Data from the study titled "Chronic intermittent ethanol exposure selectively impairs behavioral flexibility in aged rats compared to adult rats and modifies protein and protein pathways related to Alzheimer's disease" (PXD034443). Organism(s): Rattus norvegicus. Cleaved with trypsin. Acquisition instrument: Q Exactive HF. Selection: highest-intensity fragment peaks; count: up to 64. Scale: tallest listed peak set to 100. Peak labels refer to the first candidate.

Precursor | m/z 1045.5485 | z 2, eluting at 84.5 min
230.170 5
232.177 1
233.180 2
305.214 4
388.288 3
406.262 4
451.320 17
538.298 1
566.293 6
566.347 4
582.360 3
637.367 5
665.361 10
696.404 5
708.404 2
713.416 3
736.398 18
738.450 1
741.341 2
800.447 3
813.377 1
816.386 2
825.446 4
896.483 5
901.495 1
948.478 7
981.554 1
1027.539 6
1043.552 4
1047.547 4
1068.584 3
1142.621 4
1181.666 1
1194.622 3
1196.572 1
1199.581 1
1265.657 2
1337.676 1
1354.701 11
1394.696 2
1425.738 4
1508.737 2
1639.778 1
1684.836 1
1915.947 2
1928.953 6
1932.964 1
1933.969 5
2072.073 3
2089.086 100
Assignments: y1 +K[+304.2071] (451.32), y2 +M (582.36), y3 +N (696.40), y4 +E (825.45), y5 +A (896.48), y6 +F (1043.55), y7 +V (1142.62), y9 +PD (1354.70), y10 +A (1425.74), y12 +C[+57.0215]V (1684.84), b1 +[+304.2071]-T (406.26), b2 +C[+57.0215] (566.29), b3 +V (665.36), b4 +A (736.40), b6 +PD (948.48), b7 +V (1047.55), b8 +F (1194.62), b9 +A (1265.66), b10 +E (1394.70), b11 +N (1508.74), b12 +M (1639.78), y9-NH3 (1337.68), a2 (538.30), a3 (637.37), a4 (708.40), cleaved tag (305.21)
What it could be: {"[+304.2071]-TC[+57.0215]VAPDVFAENMK[+304.2071]": "99%"}
Modifications: a TMTpro tag on the N-terminus, carbamidomethylation on C2 and a TMTpro tag on K13
Monoisotopic mass: 2089.0833 Da
Source protein: Hydroxymethylglutaryl-CoA synthase, cytoplasmic (Hmgcs1, P17425)
Location: 416-428
Taxon: Rattus norvegicus
Residues whose order the peaks leave open: P5-D6